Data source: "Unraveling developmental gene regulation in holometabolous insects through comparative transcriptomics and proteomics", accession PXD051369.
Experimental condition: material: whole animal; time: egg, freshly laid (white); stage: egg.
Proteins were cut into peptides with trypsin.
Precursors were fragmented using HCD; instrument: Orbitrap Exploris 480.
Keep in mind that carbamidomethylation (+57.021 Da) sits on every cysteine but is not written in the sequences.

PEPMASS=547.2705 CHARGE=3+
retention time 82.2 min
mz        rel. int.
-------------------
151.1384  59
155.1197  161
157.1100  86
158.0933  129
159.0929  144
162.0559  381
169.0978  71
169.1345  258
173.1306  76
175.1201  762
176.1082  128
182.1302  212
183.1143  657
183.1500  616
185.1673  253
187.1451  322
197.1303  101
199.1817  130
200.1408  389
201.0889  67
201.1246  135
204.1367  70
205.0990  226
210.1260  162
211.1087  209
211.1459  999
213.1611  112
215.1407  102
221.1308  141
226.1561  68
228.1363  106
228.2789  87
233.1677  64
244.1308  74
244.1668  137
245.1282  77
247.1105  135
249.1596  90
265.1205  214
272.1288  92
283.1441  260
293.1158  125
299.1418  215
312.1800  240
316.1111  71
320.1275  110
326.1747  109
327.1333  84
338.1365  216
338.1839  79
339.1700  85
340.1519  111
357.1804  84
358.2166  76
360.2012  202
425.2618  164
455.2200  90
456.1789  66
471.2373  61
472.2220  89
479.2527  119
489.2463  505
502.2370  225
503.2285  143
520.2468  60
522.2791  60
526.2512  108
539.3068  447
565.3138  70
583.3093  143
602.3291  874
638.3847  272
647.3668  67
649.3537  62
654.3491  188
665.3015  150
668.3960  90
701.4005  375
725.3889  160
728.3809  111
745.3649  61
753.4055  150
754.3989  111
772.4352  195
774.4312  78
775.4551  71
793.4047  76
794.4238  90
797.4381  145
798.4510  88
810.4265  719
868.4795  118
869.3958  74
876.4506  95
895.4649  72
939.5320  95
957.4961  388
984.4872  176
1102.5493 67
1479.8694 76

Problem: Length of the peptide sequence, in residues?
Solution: Its length is 13 residues.

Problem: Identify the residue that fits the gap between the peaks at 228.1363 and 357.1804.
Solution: Observed 129.0441, residue mass 129.0426, matched to glutamate (E).

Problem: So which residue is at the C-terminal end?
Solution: That is arginine (R).

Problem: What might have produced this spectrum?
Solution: QVEYYFGDVNLHR, 0.99

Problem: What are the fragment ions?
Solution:
157.1100	y1-H2O
158.0933	y1-NH3
175.1201	y1
200.1408	a2
210.1260	b2-H2O
211.1087	b2-NH3
228.1363	b2
312.1800	y2
320.1275	internal-FGD
339.1700	b3-H2O
340.1519	b3-NH3
357.1804	b3
425.2618	y3
456.1789	internal-EYY
479.2527	y8^2
502.2370	b4-H2O
520.2468	b4
522.2791	y4-NH3
539.3068	y4
638.3847	y5
665.3015	b5-H2O
753.4055	y6
793.4047	y7-NH3
810.4265	y7
869.3958	b7-H2O
957.4961	y8
1102.5493	y9-H2O

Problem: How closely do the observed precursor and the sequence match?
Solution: With a calculated m/z of 547.2670, the error comes to +6.5 ppm.